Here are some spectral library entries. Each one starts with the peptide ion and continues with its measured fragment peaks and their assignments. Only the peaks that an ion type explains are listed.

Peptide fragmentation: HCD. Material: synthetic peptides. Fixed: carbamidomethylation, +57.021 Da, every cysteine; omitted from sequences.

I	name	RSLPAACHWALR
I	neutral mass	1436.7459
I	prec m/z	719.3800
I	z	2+
Peak m/z     abundance    annotation
======================================
110.071      660          imm(H)
112.087      198          imm(R-17)
133.043      119          imm(C(cam))
157.108      155          y1-18
158.092      125          y1-17
159.092      515          imm(W)
175.119      999          y1
227.112      252          b2-17
240.134      161          internal PAA
244.139      107          b2
271.179      113          y2-17
329.228      116          a3
447.222      333          b8(2+)
540.270      189          b9(2+)
541.276      220          y9(2+)
545.318      114          y4
575.785      299          b10(2+)
596.356      156          b6
682.382      111          y5
710.379      135          precursor-18(2+)
710.867      740          precursor-17(2+)
728.392      123          a7
739.363      113          b7-17
756.385      371          b7
893.448      327          b8
913.439      90           y7
984.482      200          y8
1064.529     94           y9-17
1081.542     471          y9
1194.637     116          y10
1235.656     218          a11
1263.650     137          b11
1264.653     187          b11+i
1281.654     276          y11
Probability correct: 99%

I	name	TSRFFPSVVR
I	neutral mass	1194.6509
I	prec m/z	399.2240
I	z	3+
Peak m/z     abundance    annotation
======================================
112.087      31           imm(R-17)
120.081      505          imm(F)
157.097      47           internal PS-28
158.093      59           y1-17
161.092      31           a2
167.081      35           internal PS-18
175.119      404          y1
185.092      61           internal PS
187.108      51           internal SV
244.141      35           internal SR
257.161      164          y2-17
266.150      42           internal PSV-18
274.187      219          y2
279.174      254          y5(2+)
284.160      77           internal PSV
327.178      39           b3-18
328.160      34           b3-17
345.188      338          b3
356.230      30           y3-17
373.256      319          y3
391.209      31           internal SRF
443.262      34           y4-17
460.288      999          y4
464.261      188          a4
474.245      41           b4-18
492.257      327          b4
504.295      32           y8(2+)
538.278      52           internal SRFF
538.804      117          y9-18(2+)
539.330      366          y5-18
547.809      124          y9(2+)
557.341      845          y5
611.330      472          a5
621.316      31           b5-18
639.325      467          b5
805.399      33           b7-18
Probability correct: 99%

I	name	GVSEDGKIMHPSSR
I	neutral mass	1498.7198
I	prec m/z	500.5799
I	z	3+
Peak m/z     abundance    annotation
======================================
110.071      37           imm(H)
129.102      411          a2
157.097      147          b2
186.123      17           internal GK
189.087      22           internal SE-28
217.081      37           internal SE
223.621      73           y4(2+)
226.119      13           b3-18
244.129      34           b3
292.152      24           y5(2+)
301.150      12           internal DGK
332.108      19           internal SED
349.183      15           y3
355.162      11           b4-18
414.215      18           y7(2+)
419.541      18           y11(3+)
446.235      308          y4
448.550      350          y12(3+)
478.261      14           y8(2+)
481.576      78           y13(3+)
494.576      100          precursor-18(3+)
506.771      136          y9(2+)
527.753      36           b10(2+)
555.279      11           y10-18(2+)
564.285      210          y10(2+)
583.294      72           y5
628.806      121          y11(2+)
655.298      12           b7-18
663.316      51           b13(2+)
672.321      999          y12(2+)
714.335      73           y6
786.404      15           b8
827.418      57           y7
917.440      34           b9
1054.492     15           b10
Probability correct: 99%